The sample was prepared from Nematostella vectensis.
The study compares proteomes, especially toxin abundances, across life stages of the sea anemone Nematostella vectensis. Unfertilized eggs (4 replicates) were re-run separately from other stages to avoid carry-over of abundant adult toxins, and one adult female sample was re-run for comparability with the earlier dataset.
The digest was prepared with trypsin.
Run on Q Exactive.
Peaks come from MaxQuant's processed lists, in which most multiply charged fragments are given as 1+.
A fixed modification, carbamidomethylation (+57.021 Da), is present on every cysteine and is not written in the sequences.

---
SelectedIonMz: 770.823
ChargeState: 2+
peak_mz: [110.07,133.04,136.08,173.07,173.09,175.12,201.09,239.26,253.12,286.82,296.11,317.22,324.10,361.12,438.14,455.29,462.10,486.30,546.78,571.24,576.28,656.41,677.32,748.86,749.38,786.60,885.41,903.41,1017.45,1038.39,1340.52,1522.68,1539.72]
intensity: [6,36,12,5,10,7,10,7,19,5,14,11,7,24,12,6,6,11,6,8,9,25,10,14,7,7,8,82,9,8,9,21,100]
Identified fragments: 576.28 is y4; 677.32 is y5 +T; 903.41 is y7 +PE; 1017.45 is y8 +N; 201.09 is b2 +AE; 361.12 is b3 +C; 885.41 is y7-H2O; 173.09 is a2; 438.14 is int CYN; 133.04 is imm(C(cam)); 136.08 is imm(Y)
Possible sequences:
1. AECYNPETNEWK, 0.99
Formula: C66H93N17O24S | Cleavages seen: 6 of 11 | Neutral mass: 1539.631 Da | Stretches of unproven order: A1-E2, P6-E7, N9-K12